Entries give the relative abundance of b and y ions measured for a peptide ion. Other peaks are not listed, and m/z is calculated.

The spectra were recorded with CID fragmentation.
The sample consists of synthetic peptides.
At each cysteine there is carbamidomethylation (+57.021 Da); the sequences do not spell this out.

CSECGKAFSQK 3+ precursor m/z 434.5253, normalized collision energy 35
147.113 , 7 [y1]
248.070 , 12 [b2]
255.140 , 4 [y4^2+]
275.171 , 3 [y2]
290.658 , 8 [y5^2+]
354.706 , 9 [y6^2+]
361.633 , 4 [b6^2+]
362.203 , 33 [y3]
377.113 , 13 [b3]
383.216 , 47 [y7^2+]
397.152 , 14 [b7^2+]
463.232 , 90 [y8^2+]
470.686 , 3 [b8^2+]
509.272 , 49 [y4]
514.202 , 14 [b9^2+]
527.753 , 100 [y9^2+]
537.143 , 7 [b4]
571.269 , 64 [y10^2+]
578.232 , 23 [b10^2+]
580.309 , 30 [y5]
594.165 , 8 [b5]
708.404 , 1 [y6]
722.260 , 7 [b6]
793.297 , 2 [b7]
940.365 , 2 [b8]

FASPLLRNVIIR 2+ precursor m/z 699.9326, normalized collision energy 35
219.113 , 8 [b2]
288.203 , 12 [y2]
306.145 , 9 [b3]
385.753 , 4 [y6^2+]
393.237 , 1 [b7^2+]
401.287 , 15 [y3]
403.198 , 4 [b4]
442.295 , 4 [y7^2+]
450.259 , 2 [b8^2+]
498.837 , 6 [y8^2+]
499.793 , 6 [b9^2+]
500.355 , 18 [y4]
516.282 , 6 [b5]
547.364 , 28 [y9^2+]
556.335 , 6 [b10^2+]
590.880 , 27 [y10^2+]
612.877 , 9 [b11^2+]
614.398 , 48 [y5]
626.398 , 16 [y11^2+]
629.366 , 8 [b6]
770.500 , 4 [y6]
785.467 , 18 [b7]
883.584 , 4 [y7]
899.510 , 12 [b8]
996.668 , 2 [y8]
998.578 , 27 [b9]
1093.720 , 6 [y9]
1111.662 , 55 [b10]
1180.752 , 3 [y10]
1224.746 , 100 [b11]
1251.790 , 3 [y11]

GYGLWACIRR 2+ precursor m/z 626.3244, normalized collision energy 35
175.119 , 4 [y1]
221.092 , 29 [b2]
278.114 , 79 [b3]
331.220 , 4 [y2]
338.190 , 5 [y5^2+]
391.198 , 14 [b4]
431.229 , 25 [y6^2+]
444.304 , 9 [y3]
487.771 , 20 [y7^2+]
516.282 , 48 [y8^2+]
539.269 , 2 [b9^2+]
577.277 , 29 [b5]
597.814 , 25 [y9^2+]
604.335 , 39 [y4]
648.314 , 14 [b6]
675.372 , 23 [y5]
808.345 , 5 [b7]
861.451 , 21 [y6]
921.429 , 5 [b8]
1031.557 , 4 [y8]
1077.530 , 100 [b9]

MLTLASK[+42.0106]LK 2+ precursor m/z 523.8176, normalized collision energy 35
245.132 , 26 [b2]
260.197 , 5 [y2]
346.180 , 14 [b3]
351.231 , 2 [y6^2+]
401.755 , 8 [y7^2+]
430.302 , 10 [y3]
450.765 , 2 [b8^2+]
458.297 , 31 [y8^2+]
459.264 , 11 [b4]
517.334 , 32 [y4]
530.301 , 3 [b5]
588.372 , 45 [y5]
617.333 , 5 [b6]
701.456 , 25 [y6]
787.438 , 6 [b7]
802.503 , 100 [y7]
900.522 , 12 [b8]
915.587 , 8 [y8]

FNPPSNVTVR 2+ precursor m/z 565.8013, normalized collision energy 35
262.119 , 4 [b2]
435.246 , 100 [y8^2+]
492.267 , 1 [y9^2+]
543.256 , 1 [b5]
772.431 , 3 [y7]
869.484 , 12 [y8]

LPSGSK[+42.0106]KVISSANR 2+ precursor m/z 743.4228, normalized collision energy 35
289.162 , 3 [y2]
298.176 , 2 [b3]
355.198 , 2 [b4]
360.199 , 3 [y3]
437.759 , 1 [y8^2+]
442.230 , 2 [b5]
447.231 , 12 [y4]
520.311 , 2 [b10^2+]
522.812 , 3 [y9^2+]
534.263 , 43 [y5]
563.827 , 1 [b11^2+]
566.328 , 5 [y10^2+]
594.838 , 23 [y11^2+]
599.346 , 1 [b12^2+]
612.335 , 13 [b6]
638.354 , 42 [y12^2+]
647.347 , 54 [y6]
656.367 , 2 [b13^2+]
686.881 , 100 [y13^2+]
746.416 , 9 [y7]
839.499 , 15 [b8]
874.510 , 35 [y8]
952.583 , 26 [b9]
1039.615 , 7 [b10]
1044.616 , 12 [y9]
1126.647 , 2 [b11]
1131.648 , 7 [y10]
1188.670 , 13 [y11]
1197.684 , 2 [b12]
1275.702 , 23 [y12]
1311.727 , 4 [b13]
1372.754 , 1 [y13]

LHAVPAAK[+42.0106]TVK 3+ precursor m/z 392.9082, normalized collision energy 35
126.079 , 3 [b2^2+]
147.113 , 12 [y1]
246.181 , 30 [y2]
251.150 , 6 [b2]
259.171 , 75 [y4^2+]
295.176 , 100 [b6^2+]
322.187 , 6 [b3]
330.695 , 83 [b7^2+]
347.229 , 36 [y3]
378.734 , 49 [y7^2+]
415.748 , 37 [b8^2+]
421.256 , 50 [b4]
463.787 , 1 [y9^2+]
466.272 , 30 [b9^2+]
515.806 , 8 [b10^2+]
517.334 , 76 [y4]
518.309 , 15 [b5]
532.317 , 2 [y10^2+]
588.372 , 90 [y5]
589.346 , 58 [b6]
659.409 , 16 [y6]
660.383 , 10 [b7]
756.461 , 2 [y7]

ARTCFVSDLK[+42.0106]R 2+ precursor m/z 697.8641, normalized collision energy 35
228.146 , 2 [b2]
329.193 , 2 [b3]
345.224 , 3 [y2]
453.756 , 1 [y7^2+]
458.309 , 91 [y3]
489.224 , 2 [b4]
525.755 , 1 [b9^2+]
573.336 , 6 [y4]
584.295 , 3 [y9^2+]
610.808 , 2 [b10^2+]
636.292 , 4 [b5]
660.367 , 19 [y5]
662.346 , 5 [y10^2+]
735.361 , 8 [b6]
759.436 , 12 [y6]
822.393 , 4 [b7]
906.504 , 12 [y7]
937.420 , 100 [b8]
1050.504 , 9 [b9]
1066.535 , 6 [y8]
1167.583 , 17 [y9]
1220.609 , 17 [b10]

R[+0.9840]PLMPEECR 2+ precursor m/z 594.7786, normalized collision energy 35
335.150 , 9 [y2]
345.647 , 5 [y5^2+]
368.229 , 3 [b3]
411.168 , 2 [y6^2+]
464.192 , 4 [y3]
467.710 , 1 [y7^2+]
499.270 , 10 [b4]
516.236 , 62 [y8^2+]
690.288 , 100 [y5]
725.365 , 1 [b6]
821.328 , 18 [y6]
854.408 , 3 [b7]
934.412 , 11 [y7]
1031.465 , 3 [y8]

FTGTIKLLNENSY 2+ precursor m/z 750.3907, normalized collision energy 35
249.123 , 3 [b2]
269.113 , 6 [y2]
383.156 , 10 [y3]
407.193 , 4 [b4]
494.795 , 5 [b9^2+]
512.199 , 6 [y4]
520.277 , 13 [b5]
559.316 , 4 [b10^2+]
597.822 , 1 [y10^2+]
616.338 , 17 [b11^2+]
626.242 , 57 [y5]
648.372 , 10 [b6]
659.854 , 78 [b12^2+]
676.856 , 5 [y12^2+]
739.326 , 8 [y6]
761.456 , 13 [b7]
852.410 , 15 [y7]
874.540 , 100 [b8]
980.505 , 26 [y8]
988.583 , 24 [b9]
1093.589 , 11 [y9]
1117.625 , 24 [b10]
1194.636 , 2 [y10]
1231.668 , 17 [b11]
1251.658 , 11 [y11]
1318.700 , 2 [b12]

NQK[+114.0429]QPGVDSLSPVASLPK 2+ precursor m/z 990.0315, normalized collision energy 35
357.250 , 1 [y3]
444.282 , 2 [y4]
485.247 , 10 [b3]
499.798 , 2 [y10^2+]
515.319 , 3 [y5]
613.305 , 14 [b4]
614.387 , 4 [y6]
711.440 , 11 [y7]
798.472 , 10 [y8]
866.448 , 7 [b7]
868.452 , 7 [b16^2+]
911.556 , 2 [y9]
933.010 , 3 [y17^2+]
981.475 , 4 [b8]
998.588 , 8 [y10]
1113.615 , 17 [y11]
1181.591 , 4 [b10]
1212.683 , 2 [y12]
1268.623 , 5 [b11]
1269.705 , 7 [y13]
1366.758 , 100 [y14]
1464.744 , 2 [b13]
1494.816 , 7 [y15]
1535.781 , 2 [b14]
1622.813 , 1 [b15]
1735.897 , 5 [b16]
1736.954 , 6 [y16]

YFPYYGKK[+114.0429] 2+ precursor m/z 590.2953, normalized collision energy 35
261.156 , 2 [y1]
311.139 , 18 [b2]
389.251 , 1 [y2]
435.229 , 100 [y6^2+]
446.272 , 4 [y3]
508.764 , 2 [y7^2+]
571.255 , 2 [b4]
609.336 , 7 [y4]
734.318 , 2 [b5]
772.399 , 3 [y5]
791.340 , 1 [b6]
869.452 , 58 [y6]
919.435 , 1 [b7]

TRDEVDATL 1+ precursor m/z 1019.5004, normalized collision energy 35
373.183 , 4 [b3]
502.226 , 8 [b4]
601.294 , 4 [b5]
716.321 , 100 [b6]
787.358 , 5 [b7]
888.406 , 5 [b8]
918.453 , 1 [y8]